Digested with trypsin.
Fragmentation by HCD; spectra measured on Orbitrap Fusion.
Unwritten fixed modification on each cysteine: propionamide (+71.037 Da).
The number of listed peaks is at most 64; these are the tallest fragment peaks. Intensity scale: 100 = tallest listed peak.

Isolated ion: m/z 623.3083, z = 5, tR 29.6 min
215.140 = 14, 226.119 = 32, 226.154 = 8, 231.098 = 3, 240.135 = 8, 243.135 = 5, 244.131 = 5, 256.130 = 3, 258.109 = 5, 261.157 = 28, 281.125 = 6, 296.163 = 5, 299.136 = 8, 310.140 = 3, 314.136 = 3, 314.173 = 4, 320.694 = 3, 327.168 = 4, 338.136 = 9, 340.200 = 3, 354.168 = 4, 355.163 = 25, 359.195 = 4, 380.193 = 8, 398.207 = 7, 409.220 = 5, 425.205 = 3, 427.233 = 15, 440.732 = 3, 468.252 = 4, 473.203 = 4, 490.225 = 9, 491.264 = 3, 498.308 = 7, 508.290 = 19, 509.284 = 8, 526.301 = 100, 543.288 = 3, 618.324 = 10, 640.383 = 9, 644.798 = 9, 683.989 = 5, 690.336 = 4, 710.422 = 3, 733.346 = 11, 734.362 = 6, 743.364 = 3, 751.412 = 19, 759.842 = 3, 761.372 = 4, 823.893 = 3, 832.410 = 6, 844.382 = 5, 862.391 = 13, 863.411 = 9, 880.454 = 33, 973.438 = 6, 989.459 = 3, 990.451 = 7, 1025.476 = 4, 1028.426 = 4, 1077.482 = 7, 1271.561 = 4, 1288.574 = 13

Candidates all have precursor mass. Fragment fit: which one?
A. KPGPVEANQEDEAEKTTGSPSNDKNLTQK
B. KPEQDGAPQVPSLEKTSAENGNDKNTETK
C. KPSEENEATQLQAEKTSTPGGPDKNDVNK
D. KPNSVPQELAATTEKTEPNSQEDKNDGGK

Candidate D. The number of matched b and y ions is 2 for A, 2 for B, 6 for C and 20 for D.

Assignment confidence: 99%
Peak annotations:
mz,ion
215.140,internal EL-28
226.119,internal PQ
226.154,b2
231.098,internal TE
243.135,internal EL
244.131,y3-17
258.109,internal QE
261.157,y3
281.125,internal PNS-18
296.163,internal ELA-18
299.136,internal PNS
314.173,internal ELA
340.200,b3
355.163,internal PQE
359.195,internal TEK
398.207,internal PNSV
409.220,b4-18
427.233,b4
440.732,b8^2
473.203,internal DKND
490.225,y5
498.308,a5
508.290,b5-18
526.301,b5
618.324,y6
644.798,y12^2
733.346,y7
751.412,b7
759.842,y14^2
823.893,y15^2
832.410,b23^3
844.382,y8-18
862.391,y8
880.454,b8
973.438,y9-17
989.459,y18^2
990.451,y9
1077.482,y10
1271.561,y12-17
1288.574,y12